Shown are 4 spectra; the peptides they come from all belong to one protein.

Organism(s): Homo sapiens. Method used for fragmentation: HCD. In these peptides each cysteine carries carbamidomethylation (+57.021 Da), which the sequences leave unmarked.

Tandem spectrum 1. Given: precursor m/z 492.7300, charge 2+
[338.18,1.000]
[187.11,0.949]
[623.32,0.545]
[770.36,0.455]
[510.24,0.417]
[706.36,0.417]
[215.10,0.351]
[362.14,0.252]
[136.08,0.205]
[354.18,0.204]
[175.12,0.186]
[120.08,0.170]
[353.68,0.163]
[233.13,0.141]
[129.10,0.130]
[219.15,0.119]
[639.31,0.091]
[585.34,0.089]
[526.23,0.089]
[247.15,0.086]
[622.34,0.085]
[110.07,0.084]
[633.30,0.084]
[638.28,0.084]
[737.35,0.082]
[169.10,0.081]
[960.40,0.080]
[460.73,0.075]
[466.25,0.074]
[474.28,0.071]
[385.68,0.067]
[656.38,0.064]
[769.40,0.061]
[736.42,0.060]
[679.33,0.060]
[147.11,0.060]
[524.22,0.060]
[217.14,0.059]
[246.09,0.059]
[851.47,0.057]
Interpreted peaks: y1 +R at 175.12 | y2 +Y at 338.18 | y4 +GD at 510.24 | y5 +L at 623.32 | y6 +M[+15.9949] at 770.36 | y6^2 at 385.68 | b2 +DV at 215.10 | b3 +M[+15.9949] at 362.14 | y6-CH4SO at 706.36 | y6-CH4SO^2 at 353.68 | a2 at 187.11 | precursor-CH4SO^2 at 460.73 | immonium Y at 136.08
Match: DVM[+15.9949]LGDYR
Match probability: 99%

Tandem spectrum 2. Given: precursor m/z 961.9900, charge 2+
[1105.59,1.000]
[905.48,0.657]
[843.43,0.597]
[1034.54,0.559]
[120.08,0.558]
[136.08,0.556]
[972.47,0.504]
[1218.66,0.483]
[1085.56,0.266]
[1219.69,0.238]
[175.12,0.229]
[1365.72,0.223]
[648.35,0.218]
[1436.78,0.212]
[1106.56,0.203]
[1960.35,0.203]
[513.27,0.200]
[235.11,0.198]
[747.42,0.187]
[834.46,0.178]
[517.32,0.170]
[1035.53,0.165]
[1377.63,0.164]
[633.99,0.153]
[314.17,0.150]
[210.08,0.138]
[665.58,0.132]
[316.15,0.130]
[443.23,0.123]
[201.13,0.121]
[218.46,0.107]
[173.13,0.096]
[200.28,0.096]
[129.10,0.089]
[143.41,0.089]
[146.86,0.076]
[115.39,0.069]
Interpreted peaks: y1 +R at 175.12 | y4 +TQL at 517.32 | y5 +M at 648.35 | y6 +V at 747.42 | y7 +S at 834.46 | y8 +A at 905.48 | y9 +E at 1034.54 | y10 +A at 1105.59 | y11 +L at 1218.66 | y12 +F at 1365.72 | y13 +A at 1436.78 | int(LAE) at 314.17 | immonium F at 120.08
Match: DATAQAFLAEASVMTQLR
Match probability: 99%

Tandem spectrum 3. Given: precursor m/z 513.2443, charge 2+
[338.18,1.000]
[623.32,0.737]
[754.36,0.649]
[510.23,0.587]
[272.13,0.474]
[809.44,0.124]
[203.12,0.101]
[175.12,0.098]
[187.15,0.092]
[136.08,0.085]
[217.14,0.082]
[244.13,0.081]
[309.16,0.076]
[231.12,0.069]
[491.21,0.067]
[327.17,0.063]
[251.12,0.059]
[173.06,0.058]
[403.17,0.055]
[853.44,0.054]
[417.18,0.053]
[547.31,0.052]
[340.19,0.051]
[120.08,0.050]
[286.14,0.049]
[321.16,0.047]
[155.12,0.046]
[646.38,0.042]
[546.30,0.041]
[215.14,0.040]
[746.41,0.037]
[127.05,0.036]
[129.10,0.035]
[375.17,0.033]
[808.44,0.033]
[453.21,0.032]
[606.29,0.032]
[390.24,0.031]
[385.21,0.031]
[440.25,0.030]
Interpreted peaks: y1 +R at 175.12 | y2 +Y at 338.18 | y3 +D at 453.21 | y4 +G at 510.23 | y5 +L at 623.32 | y6 +M at 754.36 | y7 +V at 853.44 | b2 +GD at 173.06 | b3 +V at 272.13 | b4 +M at 403.17 | y2-NH3 at 321.16 | y5-NH3 at 606.29 | a3 at 244.13 | a4 at 375.17 | int(VM-CO) at 203.12 | int(VM) at 231.12 | int(LGD) at 286.14 | int(MLGD) at 417.18 | immonium Y at 136.08
Match: GDVMLGDYR
Match probability: 99%

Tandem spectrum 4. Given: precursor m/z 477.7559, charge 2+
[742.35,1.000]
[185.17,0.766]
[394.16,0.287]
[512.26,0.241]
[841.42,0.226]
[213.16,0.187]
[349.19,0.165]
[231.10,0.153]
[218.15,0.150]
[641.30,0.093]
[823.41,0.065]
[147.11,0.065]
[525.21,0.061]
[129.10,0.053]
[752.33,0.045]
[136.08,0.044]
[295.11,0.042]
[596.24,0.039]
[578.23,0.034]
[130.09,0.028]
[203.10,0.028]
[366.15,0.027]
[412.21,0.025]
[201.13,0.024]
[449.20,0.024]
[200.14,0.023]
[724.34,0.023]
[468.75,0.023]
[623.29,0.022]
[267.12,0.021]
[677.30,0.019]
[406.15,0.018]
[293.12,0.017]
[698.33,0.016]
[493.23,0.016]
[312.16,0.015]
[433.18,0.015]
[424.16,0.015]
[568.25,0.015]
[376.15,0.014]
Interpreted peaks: y1 +K at 147.11 | y2 +A at 218.15 | y3 +M at 349.19 | y4 +Y at 512.26 | y5 +E at 641.30 | y6 +T at 742.35 | y7 +V at 841.42 | b2 +IV at 213.16 | y1-H2O at 129.10 | y1-NH3 at 130.09 | y2-H2O at 200.14 | y2-NH3 at 201.13 | y5-H2O at 623.29 | y6-H2O at 724.34 | y7-H2O at 823.41 | y7-H2O^2 at 412.21 | a2 at 185.17 | precursor-H2O^2 at 468.75 | int(TE-CO) at 203.10 | int(TE) at 231.10 | int(YM-CO) at 267.12 | int(EY) at 293.12 | int(YM) at 295.11 | int(YMA) at 366.15 | int(TEY-H2O) at 376.15 | int(TEY) at 394.16 | int(EYM-H2O) at 406.15 | int(EYM) at 424.16 | int(VTEY) at 493.23 | int(TEYM) at 525.21 | immonium Y at 136.08
Match: IVTEYMAK
Match probability: 99%

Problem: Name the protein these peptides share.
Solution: Tyrosine-protein kinase CSK (CSK, P41240).

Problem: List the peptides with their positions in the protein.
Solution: GDVMLGDYR (207-215), DVMLGDYR (208-215), DATAQAFLAEASVMTQLR (227-244), IVTEYMAK (264-271).

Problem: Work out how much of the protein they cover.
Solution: 8% of the sequence (35 out of 450 residues).